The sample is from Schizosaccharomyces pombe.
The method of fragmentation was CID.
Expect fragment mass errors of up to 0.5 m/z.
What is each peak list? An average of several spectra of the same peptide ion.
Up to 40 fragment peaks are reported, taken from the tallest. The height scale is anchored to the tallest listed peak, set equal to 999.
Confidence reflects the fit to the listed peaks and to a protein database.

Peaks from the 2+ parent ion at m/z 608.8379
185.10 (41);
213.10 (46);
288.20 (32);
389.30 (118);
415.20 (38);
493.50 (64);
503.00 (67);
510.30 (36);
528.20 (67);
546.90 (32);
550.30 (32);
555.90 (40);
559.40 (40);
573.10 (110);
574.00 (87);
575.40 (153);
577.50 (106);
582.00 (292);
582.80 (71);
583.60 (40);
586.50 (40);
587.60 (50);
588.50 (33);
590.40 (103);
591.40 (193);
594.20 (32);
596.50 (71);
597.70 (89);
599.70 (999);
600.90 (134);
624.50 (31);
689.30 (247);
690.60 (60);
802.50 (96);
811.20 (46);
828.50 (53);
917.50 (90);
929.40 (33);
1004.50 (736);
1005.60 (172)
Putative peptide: VLSDINWTIR
Confidence: firm, 99%
Competing matches: n/a
Source protein: Uncharacterized ABC transporter ATP-binding protein C323.04 (SPAC323.04, Q9UT95) | Organism: Schizosaccharomyces pombe
Identified fragments: prec-H2O^2+ at 599.70 | y8 at 1004.50 | y5 at 689.30 | y8 13C at 1005.60 | y4 at 575.40 | y3 at 389.30 | y6 at 802.50 | y7 at 917.50 | y8^2+ at 503.00 | b5 at 528.20 | b7 at 828.50 | b2 at 213.10 | a2 at 185.10 | y9^2+ at 559.40 | b4 at 415.20 | b5-H2O at 510.30 | b8 at 929.40 | y2 at 288.20 | y9-H2O^2+ at 550.30 | b6-H2O at 624.50